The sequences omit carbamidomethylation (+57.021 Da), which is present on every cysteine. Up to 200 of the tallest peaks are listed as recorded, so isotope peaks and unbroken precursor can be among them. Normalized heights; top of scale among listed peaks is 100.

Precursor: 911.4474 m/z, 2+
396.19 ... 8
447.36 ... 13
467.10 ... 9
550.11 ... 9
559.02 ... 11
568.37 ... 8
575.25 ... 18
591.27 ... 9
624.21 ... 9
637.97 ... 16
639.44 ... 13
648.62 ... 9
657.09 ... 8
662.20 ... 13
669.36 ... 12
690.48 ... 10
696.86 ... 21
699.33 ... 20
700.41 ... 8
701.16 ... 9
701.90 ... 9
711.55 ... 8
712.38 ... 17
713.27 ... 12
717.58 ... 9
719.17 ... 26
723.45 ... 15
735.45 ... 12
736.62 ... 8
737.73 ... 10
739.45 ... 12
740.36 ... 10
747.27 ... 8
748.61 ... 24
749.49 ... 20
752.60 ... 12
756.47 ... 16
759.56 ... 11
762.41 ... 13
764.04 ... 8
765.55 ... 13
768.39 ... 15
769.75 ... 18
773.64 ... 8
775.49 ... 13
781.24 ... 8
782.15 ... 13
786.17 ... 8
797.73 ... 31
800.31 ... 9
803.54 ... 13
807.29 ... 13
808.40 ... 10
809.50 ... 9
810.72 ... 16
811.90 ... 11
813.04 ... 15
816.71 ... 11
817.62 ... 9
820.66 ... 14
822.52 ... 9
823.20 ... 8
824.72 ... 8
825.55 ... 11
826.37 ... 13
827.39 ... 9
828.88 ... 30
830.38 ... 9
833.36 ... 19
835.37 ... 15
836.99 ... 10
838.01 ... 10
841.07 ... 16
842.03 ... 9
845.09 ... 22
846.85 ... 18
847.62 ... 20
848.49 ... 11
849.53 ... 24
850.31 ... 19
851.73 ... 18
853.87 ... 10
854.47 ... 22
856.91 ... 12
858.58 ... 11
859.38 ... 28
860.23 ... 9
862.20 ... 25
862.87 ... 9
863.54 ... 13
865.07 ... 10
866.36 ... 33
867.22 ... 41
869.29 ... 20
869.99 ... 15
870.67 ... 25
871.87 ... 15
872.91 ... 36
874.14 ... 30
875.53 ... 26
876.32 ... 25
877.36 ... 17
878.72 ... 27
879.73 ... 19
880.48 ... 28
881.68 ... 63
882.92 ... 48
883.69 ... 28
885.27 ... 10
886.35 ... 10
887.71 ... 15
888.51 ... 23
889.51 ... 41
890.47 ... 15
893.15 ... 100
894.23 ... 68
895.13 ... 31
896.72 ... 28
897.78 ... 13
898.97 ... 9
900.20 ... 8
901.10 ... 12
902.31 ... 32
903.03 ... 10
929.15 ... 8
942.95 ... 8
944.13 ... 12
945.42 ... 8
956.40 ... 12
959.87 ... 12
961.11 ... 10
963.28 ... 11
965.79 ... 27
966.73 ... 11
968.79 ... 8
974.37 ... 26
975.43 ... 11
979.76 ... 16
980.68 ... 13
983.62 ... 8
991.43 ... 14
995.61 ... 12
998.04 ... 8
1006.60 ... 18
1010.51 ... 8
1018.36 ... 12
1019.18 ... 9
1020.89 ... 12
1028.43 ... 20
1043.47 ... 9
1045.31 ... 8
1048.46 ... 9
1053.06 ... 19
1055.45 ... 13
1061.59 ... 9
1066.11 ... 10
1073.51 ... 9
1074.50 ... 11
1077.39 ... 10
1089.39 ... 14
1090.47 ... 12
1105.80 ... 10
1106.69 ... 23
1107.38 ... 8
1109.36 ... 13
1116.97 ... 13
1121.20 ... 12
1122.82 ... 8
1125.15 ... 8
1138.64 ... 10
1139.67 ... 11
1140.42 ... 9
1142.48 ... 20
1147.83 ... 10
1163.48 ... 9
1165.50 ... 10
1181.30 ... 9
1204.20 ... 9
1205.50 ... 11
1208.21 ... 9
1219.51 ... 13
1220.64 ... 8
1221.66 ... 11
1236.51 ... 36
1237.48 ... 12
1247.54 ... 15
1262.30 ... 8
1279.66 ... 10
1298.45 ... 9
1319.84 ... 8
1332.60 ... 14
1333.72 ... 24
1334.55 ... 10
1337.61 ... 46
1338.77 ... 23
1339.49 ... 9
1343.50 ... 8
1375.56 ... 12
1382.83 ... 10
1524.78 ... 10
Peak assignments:
575.25: y5
712.38: y6 +H
859.38: y7 +F
974.37: y8 +D
1089.39: y9 +D
1236.51: y10 +F
1337.61: y11 +T
797.73: y14²⁺ +ASV
963.28: b10
1247.54: b12 +FH
1375.56: b13 +K
830.38: b9-H2O
945.42: b10-H2O
902.31: prec-H2O²⁺
860.23: y7 M+1
975.43: y8 M+1
1090.47: y9 M+1
1237.48: y10 M+1
1338.77: y11 M+1
What it could be:
  GAVASVTFDDFHKNSAR (99%)
Modified residues: none
Molecular formula: C79H120N24O26
Precursor error: -0.2 ppm
Cleavages seen: 9 of 16
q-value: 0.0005
Order not shown by the fragments: G1-V3, A4-V6, N14-R17

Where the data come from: Derived from Mus musculus. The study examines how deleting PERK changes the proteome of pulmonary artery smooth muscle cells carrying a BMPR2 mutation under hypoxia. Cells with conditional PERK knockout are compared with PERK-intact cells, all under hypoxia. Recorded for this sample: material: pulmonary artery smooth muscle cells; genotype: BMPR2 mutant, PERK conditional knockout; treatment: hypoxia. The digesting enzyme was trypsin. MS/MS acquired on Orbitrap Fusion ETD. Fragment tolerance: 0.5 m/z.